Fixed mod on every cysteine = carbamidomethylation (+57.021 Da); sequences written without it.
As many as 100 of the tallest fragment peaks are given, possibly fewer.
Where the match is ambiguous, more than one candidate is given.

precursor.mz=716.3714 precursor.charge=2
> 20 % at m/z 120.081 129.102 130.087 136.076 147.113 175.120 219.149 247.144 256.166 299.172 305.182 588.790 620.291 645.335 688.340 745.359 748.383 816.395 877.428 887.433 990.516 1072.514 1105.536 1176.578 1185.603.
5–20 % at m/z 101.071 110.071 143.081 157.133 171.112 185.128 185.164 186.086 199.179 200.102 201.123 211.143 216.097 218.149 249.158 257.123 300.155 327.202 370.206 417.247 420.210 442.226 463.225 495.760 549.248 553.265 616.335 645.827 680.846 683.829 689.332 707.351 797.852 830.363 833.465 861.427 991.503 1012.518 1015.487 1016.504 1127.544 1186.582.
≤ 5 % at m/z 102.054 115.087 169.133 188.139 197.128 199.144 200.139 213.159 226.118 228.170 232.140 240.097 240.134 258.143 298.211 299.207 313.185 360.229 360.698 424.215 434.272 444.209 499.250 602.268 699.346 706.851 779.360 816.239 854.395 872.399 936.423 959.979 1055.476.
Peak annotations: 147.113 y(1) +K, 218.149 y(2) +A, 305.182 y(3) +S, 420.210 y(4) +D, 549.248 y(5) +E, 620.291 y(6) +A, 748.383 y(7) +K, 877.428 y(8) +E, 990.516 y(9) +L, 495.760 y(9)++, 1105.536 y(10) +D, 553.265 y(10)++, 1176.578 y(11) +A, 588.790 y(11)++, 645.335 y(12)++ +I, 680.846 y(13)++ +A, 143.081 b(2) +AA, 256.166 b(3) +I, 327.202 b(4) +A, 442.226 b(5) +D, 1012.518 b(10), 1127.544 b(11) +D, 129.102 y(1)-H2O, 130.087 y(1)-NH3, 200.139 y(2)-H2O, 201.123 y(2)-NH3, 602.268 y(6)-H2O, 424.215 b(5)-H2O, 115.087 a(2), 228.170 a(3), 299.207 a(4), 707.351 prec-H2O++, 300.155 internal IAD, 444.209 internal KAED, 102.054 immonium E
Peptide call: AAIADLEKAEDSAK (99%)
Elemental formula: C60H102N16O24
Theoretical neutral mass: 1430.7253 Da
Explained intensity: 38%
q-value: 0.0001
Observed mass: 1430.728 Da
Residues whose order the peaks leave open: none

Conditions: Digestion of the proteins employed trypsin.